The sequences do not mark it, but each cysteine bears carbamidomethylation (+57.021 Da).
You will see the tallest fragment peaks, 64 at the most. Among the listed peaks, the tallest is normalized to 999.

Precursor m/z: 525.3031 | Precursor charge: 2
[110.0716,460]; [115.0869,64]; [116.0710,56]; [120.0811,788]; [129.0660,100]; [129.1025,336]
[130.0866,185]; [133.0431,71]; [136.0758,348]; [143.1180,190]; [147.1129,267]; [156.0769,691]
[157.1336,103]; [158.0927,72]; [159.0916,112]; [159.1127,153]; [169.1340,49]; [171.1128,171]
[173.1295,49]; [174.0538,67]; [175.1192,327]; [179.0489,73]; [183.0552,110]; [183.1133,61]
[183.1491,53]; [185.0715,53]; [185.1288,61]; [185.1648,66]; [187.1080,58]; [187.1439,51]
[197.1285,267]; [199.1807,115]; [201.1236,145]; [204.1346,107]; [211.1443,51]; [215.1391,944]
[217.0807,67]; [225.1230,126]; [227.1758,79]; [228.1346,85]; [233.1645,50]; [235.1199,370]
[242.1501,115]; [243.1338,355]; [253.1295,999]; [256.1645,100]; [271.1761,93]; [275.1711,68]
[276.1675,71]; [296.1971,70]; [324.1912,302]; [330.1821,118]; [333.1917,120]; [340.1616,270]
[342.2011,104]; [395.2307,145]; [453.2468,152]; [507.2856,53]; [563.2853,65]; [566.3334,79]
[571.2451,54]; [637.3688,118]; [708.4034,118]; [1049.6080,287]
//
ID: EIVAAIISPH, 0.99
PTMs: none
Precursor mass error: -0.0 ppm
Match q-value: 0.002
Measured neutral mass: 1048.592 Da
Termini: one end was not made by the enzyme
Order not shown by the fragments: E1-I2
Interpreted peaks: 110.0716 is imm H, 143.1180 is internal VA-CO, 156.0769 is y(1)+, 157.1336 is internal AI-CO, 171.1128 is internal VA, 173.1295 is internal IS-CO, 183.1133 is internal IS-H2O, 185.1288 is internal AI, 199.1807 is internal II-CO, 201.1236 is internal IS, 215.1391 is a(2)+, 225.1230 is b(2)-H2O+, 227.1758 is internal II, 235.1199 is y(2)-H2O+, 242.1501 is internal VAA, 243.1338 is b(2)+, 253.1295 is y(2)+, 256.1645 is internal AAI, 324.1912 is b(3)-H2O+, 340.1616 is y(3)+, 342.2011 is b(3)+, 395.2307 is b(4)-H2O+, 453.2468 is y(4)+, 566.3334 is y(5)+, 637.3688 is y(6)+, 708.4034 is y(7)+

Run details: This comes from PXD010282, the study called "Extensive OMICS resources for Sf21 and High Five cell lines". The study covers Spodoptera frugiperda and Trichoplusia ni. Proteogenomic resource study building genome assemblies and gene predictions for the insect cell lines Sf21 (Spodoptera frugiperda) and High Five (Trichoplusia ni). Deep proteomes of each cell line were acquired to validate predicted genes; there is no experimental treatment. The peptides come from proteins digested with trypsin. Multiply charged fragments may be listed at their singly charged m/z, since the data were charge-deconvoluted.